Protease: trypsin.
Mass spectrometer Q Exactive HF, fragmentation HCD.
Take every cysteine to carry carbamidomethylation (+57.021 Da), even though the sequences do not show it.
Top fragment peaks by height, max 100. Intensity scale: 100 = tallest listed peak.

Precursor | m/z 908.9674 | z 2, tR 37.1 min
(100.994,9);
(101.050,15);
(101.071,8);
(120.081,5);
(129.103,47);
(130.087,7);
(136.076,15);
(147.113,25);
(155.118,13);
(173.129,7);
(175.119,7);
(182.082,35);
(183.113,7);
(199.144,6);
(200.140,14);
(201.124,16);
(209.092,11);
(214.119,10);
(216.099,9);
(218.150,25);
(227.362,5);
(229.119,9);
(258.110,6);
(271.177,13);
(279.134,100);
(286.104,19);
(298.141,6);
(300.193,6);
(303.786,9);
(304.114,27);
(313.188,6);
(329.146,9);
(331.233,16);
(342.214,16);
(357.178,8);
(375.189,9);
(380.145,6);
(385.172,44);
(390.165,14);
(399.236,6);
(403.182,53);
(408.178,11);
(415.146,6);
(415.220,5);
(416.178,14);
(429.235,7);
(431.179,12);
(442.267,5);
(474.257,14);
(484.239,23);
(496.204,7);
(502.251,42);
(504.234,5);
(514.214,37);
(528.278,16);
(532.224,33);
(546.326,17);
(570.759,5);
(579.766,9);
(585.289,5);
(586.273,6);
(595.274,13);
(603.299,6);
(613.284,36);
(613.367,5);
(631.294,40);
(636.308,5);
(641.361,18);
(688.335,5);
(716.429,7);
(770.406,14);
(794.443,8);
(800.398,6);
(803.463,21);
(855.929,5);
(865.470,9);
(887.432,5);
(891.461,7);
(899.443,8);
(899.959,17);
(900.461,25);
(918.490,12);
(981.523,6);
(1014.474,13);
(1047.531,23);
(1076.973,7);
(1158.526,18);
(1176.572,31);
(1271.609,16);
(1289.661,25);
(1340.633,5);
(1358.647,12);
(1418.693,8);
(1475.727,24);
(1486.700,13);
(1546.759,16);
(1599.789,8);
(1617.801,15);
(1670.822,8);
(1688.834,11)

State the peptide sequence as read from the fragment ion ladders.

A precursor at m/z 908.9674 with charge 2+ means a neutral mass of 1815.920 Da.

From a start of water plus a proton (19.018), the y ions read from the C-terminal end:
y1 147.113: +128.095 = K
y2 218.150: +71.037 = A
y3 331.233: +113.083 = L/I
y5 546.326: +215.093 = a mass that would fit N + T, or Q + S
y7 716.429: +170.103 = a mass that would fit A + V, or G + L/I
y8 803.463: +87.034 = S
y9 918.490: +115.027 = D
y10 1047.531: +129.041 = E
y11 1176.572: +129.041 = E
y12 1289.661: +113.089 = L/I
y13 1418.693: +129.032 = E
y14 1475.727: +57.034 = G
y15 1546.759: +71.032 = A
y16 1617.801: +71.042 = A
y17 1688.834: +71.033 = A
How far from the last y ion to MH+? 128.09 = K

b ladder as read from the N-terminus, with a proton (1.007) as the base:
b2 200.140: +199.133 = a mass that would fit A + K
b3 271.177: +71.037 = A
b4 342.214: +71.037 = A
b5 399.236: +57.022 = G
b6 528.278: +129.042 = E
b7 641.361: +113.083 = L/I
b8 770.406: +129.045 = E
b9 899.443: +129.037 = E
b10 1014.474: +115.031 = D
b12 1158.526: +144.052 = a mass that would fit G + S
b13 1271.609: +113.083 = L/I
b14 1358.647: +87.038 = S
b15 1486.700: +128.053 = Q
b16 1599.789: +113.089 = L/I
b17 1670.822: +71.033 = A
(MH+ - H2O) less the final b ion: 128.09 = K

Given the precursor mass, the b ion at 1158.526 and the y ion at 716.429 break bonds that are 57.02 apart: G

The matching sequence is KAAAGELEEDSGLSQLAK, which has a calculated mass of 1815.921 Da. Caveat: nothing in these steps tells L from I.

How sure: 0.99
Explained peaks: 129.103 = y1-H2O, 1176.572 = y11, 1289.661 = y12, 218.150 = y2, 900.461 = prec-NH3^2+, 147.113 = y1, 1475.727 = y14, 1047.531 = y10, 803.463 = y8, 1158.526 = b12, 641.361 = b7, 546.326 = y5, 899.959 = prec-H2O^2+, 342.214 = b4, 331.233 = y3, 1546.759 = y15, 201.124 = y2-NH3, 1271.609 = b13, 528.278 = b6, 1617.801 = y16, 200.140 = b2, 770.406 = b8, 1486.700 = b15, 271.177 = b3, 1014.474 = b10, 1358.647 = b14, 918.490 = y9, 1688.834 = y17, 214.119 = int. AAA, 329.146 = int. AAGE, 579.766 = b12^2+, 1670.822 = b17, 101.071 = Q immonium, 1418.693 = y13, 899.443 = b9, 1599.789 = b16, 716.429 = y7, 183.113 = b2-NH3, 130.087 = y1-NH3, 399.236 = b5, 258.110 = int. AGE, 313.188 = int. QLA, 800.398 = b16^2+, 636.308 = b13^2+, 570.759 = b12-H2O^2+, 1340.633 = b14-H2O, 442.267 = y4-NH3, 613.367 = a7